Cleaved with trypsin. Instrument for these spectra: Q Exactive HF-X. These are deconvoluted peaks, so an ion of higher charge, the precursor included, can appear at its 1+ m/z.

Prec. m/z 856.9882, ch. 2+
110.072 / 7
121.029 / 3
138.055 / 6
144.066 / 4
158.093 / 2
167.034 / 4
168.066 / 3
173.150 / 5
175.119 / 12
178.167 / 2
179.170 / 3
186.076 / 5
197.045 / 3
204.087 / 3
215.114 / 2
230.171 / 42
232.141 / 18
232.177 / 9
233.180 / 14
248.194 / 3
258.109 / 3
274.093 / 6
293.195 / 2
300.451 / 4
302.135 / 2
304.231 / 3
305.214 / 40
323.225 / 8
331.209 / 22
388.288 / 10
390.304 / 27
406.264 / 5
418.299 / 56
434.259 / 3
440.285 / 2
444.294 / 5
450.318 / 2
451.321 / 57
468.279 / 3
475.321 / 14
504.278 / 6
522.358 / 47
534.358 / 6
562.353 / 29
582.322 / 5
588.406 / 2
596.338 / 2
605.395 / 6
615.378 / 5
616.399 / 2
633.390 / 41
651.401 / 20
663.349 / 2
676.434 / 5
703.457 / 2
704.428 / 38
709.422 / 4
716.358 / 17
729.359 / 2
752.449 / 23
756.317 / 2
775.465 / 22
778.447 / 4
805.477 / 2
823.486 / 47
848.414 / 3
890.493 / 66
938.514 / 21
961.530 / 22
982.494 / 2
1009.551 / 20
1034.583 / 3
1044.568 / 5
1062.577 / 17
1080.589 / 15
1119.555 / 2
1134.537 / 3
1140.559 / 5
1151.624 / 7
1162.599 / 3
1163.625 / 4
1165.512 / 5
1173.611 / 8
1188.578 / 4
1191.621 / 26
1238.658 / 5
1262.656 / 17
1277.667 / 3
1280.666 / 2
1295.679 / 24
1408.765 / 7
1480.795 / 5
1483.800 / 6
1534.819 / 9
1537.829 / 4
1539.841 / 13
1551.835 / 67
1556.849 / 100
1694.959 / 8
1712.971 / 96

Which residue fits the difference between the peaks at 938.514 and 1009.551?
Taking the difference yields 71.037, in agreement with alanine (A), residue mass 71.037.

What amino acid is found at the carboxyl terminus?
Lysine, i.e. K.

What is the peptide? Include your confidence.
[TMTpro]-LGSAAADATEAK[TMTpro] [near certain]

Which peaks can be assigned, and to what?
- 1712.971: p
- 890.493: b7
- 451.321: y1
- 418.299: b1
- 522.358: y2
- 823.486: y5
- 633.390: b4
- 305.214: intact tag
- 704.428: b5
- 562.353: b3
- 390.304: a1
- 1191.621: b10
- 1295.679: y11
- 752.449: y4
- 775.465: b6
- 961.530: b8
- 938.514: y6
- 651.401: y3
- 1009.551: y7
- 1062.577: b9
- 1262.656: b11
- 1080.589: y8
- 475.321: b2
- 1173.611: b10-H2O
- 1151.624: y9
- 605.395: a4
- 534.358: a3
- 615.378: b4-H2O
- 1238.658: y10
- 676.434: a5
- 1044.568: b9-H2O
- 1163.625: a10
- 1277.667: y11-H2O
- 258.109: internal-AAD
- 1034.583: a9
- 805.477: y5-H2O
- 302.135: internal-ATE

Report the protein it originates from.
Laminin subunit gamma-1 (LAMC1, P11047), residues 1412 to 1423.

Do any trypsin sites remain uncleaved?
No missed sites.

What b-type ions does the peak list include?
b1, b2, b3, b4, b5, b6, b7, b8, b9, b10 and b11.

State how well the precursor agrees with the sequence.
Theoretical m/z 856.9874; mass error +1.0 ppm.